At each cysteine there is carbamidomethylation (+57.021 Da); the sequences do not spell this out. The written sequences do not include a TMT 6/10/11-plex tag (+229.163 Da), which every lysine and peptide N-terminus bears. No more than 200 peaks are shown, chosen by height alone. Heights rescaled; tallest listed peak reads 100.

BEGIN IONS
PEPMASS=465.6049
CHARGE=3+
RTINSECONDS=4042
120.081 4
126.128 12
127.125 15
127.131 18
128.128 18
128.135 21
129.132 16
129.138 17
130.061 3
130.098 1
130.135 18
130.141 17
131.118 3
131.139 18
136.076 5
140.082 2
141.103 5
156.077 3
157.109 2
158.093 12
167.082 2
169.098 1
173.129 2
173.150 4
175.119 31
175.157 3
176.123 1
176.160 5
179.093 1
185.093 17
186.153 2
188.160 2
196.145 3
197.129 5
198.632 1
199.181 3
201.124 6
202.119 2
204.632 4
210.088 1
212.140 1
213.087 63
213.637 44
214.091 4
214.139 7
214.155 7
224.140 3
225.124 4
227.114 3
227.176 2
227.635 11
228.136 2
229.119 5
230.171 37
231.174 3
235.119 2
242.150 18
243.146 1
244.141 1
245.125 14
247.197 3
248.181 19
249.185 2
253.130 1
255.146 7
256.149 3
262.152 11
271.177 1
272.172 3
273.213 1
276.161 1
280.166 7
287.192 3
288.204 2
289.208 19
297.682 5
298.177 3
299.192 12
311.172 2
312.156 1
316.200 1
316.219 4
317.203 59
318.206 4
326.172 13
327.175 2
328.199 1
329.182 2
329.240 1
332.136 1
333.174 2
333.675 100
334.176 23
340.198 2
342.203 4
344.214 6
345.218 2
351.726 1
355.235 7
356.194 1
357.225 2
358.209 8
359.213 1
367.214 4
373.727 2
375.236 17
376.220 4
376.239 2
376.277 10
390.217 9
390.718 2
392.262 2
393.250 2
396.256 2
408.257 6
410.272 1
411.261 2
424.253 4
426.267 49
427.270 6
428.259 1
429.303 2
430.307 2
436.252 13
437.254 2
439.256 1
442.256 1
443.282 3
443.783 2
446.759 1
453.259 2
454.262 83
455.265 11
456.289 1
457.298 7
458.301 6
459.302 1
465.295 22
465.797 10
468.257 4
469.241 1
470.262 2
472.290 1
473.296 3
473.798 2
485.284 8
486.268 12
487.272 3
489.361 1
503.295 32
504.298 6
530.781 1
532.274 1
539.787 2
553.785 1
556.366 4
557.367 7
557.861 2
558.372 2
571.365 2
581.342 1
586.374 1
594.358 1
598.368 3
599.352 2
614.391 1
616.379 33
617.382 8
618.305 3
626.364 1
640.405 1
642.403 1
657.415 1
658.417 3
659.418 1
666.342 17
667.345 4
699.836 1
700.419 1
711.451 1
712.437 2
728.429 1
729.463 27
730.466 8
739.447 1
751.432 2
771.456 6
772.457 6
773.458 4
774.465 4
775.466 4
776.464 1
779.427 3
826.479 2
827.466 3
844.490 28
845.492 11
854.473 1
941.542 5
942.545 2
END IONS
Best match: SHPDLLQLSR
Reliability: 99%
Modifications: only the fixed ones
Calculated monoisotopic mass: 1393.7881 Da
Mass error: +3.4 ppm
Cleavages seen: 9 of 9
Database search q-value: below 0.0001
Protein: Inverted formin-2 (Inf2, Q0GNC1)
Residues: 844-853
Measured neutral mass: 1393.793 Da
Ions assigned: 333.68 [b4²⁺], 454.26 [b2], 213.09 [internal PD], 317.20 [b1], 426.27 [a2], 230.17 [cleaved tag], 616.38 [y5], 503.30 [y4], 175.12 [y1], 844.49 [y7], 729.46 [y6], 334.18 [b4²⁺ isotope], 128.14 [reporter], 289.21 [a1], 130.14 [reporter], 128.13 [reporter], 127.13 [reporter], 131.14 [reporter], 242.15 [internal LQ], 666.34 [b4], 130.14 [reporter], 185.09 [internal PD-CO], 129.14 [reporter], 375.24 [y3], 129.13 [reporter], 127.13 [reporter], 245.13 [y2-NH3], 326.17 [internal PDL], 436.25 [b2-H2O], 126.13 [reporter], 486.27 [y4-NH3], 158.09 [y1-NH3], 262.15 [y2], 227.64 [b2²⁺], 455.27 [b2 isotope], 845.49 [y7 isotope], 390.22 [b5²⁺], 730.47 [y6 isotope], 358.21 [y3-NH3], 617.38 [y5 isotope], 485.28 [y4-H2O], 355.24 [internal LLQ], 214.16 [internal LQ-CO], 504.30 [y4 isotope], 427.27 [a2 isotope], 201.12 [internal LS], 229.12 [internal DL], 941.54 [y8], 214.09 [internal PD isotope], 667.35 [b4 isotope], 318.21 [b1 isotope], 342.20 [internal DLL], 779.43 [b5], 199.18 [internal LL-CO], 231.17 [cleaved tag isotope], 827.47 [y7-NH3], 598.37 [y5-H2O], 487.27 [y4-NH3 isotope], 942.55 [y8 isotope], 390.72 [b5²⁺ isotope], 235.12 [internal HP], 227.18 [internal LL], 437.25 [b2-H2O isotope], 712.44 [y6-NH3], 751.43 [a5], 228.14 [b2²⁺ isotope], 329.18 [internal QLS], 311.17 [internal QLS-H2O], 470.26 [internal DLLQ], 157.11 [y1-H2O], 376.24 [y3 isotope], 357.23 [y3-H2O], 826.48 [y7-H2O], 599.35 [y5-NH3], 327.18 [internal PDL isotope], 173.13 [internal LS-CO], 243.15 [y4-H2O²⁺], 276.16 [b3²⁺], 711.45 [y6-H2O], 176.12 [y1 isotope], 359.21 [y3-NH3 isotope], 244.14 [y2-H2O], 446.76 [b6²⁺], 439.26 [internal PDLL]

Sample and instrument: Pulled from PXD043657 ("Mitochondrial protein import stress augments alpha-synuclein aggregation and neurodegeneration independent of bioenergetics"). Sampled organism(s): Mus musculus. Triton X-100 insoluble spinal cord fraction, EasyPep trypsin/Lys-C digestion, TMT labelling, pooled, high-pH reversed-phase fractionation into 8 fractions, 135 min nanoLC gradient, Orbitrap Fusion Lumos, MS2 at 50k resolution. Peptides were generated by digestion with trypsin. The peptides were measured on Orbitrap Fusion Lumos.